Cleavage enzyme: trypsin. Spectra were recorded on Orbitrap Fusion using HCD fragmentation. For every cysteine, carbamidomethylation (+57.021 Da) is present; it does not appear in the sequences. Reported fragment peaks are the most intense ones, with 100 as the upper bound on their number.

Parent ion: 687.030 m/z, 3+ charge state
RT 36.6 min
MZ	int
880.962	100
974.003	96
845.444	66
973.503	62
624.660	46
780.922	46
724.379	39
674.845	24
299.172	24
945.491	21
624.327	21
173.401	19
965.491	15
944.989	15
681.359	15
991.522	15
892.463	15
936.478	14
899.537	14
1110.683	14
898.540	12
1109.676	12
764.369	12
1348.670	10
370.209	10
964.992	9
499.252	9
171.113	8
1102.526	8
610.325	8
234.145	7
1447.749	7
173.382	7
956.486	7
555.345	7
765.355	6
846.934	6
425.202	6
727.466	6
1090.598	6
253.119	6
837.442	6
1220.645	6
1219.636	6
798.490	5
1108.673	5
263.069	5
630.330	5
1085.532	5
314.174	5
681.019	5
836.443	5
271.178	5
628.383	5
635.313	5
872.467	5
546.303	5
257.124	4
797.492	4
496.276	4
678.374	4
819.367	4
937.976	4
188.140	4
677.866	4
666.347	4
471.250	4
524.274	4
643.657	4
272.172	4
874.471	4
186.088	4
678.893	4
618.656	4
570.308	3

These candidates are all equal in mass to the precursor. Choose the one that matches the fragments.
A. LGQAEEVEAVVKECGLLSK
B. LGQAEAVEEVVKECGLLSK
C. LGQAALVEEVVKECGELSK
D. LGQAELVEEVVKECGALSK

Answer: D
Count the b and y ions that match: 10 for A, 10 for B, 8 for C and 21 for D.

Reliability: 0.99
Assigned peaks: y16++ at 880.962 | y18++ isotope at 974.003 | y15++ at 845.444 | y18++ at 973.503 | y14++ at 780.922 | y13++ at 724.379 | y12++ at 674.845 | b3 at 299.172 | y17++ isotope at 945.491 | y18-NH3++ isotope at 965.491 | y17++ at 944.989 | precursor-NH3+++ at 681.359 | y9 at 991.522 | y8 at 892.463 | y17-NH3++ at 936.478 | y7 at 764.369 | y12 at 1348.670 | b4 at 370.209 | y18-NH3++ at 964.992 | b5 at 499.252 | b2 at 171.113 | y11++ at 610.325 | y2 at 234.145 | y13 at 1447.749 | y10 at 1090.598 | y11 isotope at 1220.645 | y11 at 1219.636 | y17+++ at 630.330 | int AEL at 314.174 | y15-H2O++ at 836.443 | a3 at 271.178 | y6 at 635.313 | int GQA at 257.124 | int GQ at 186.088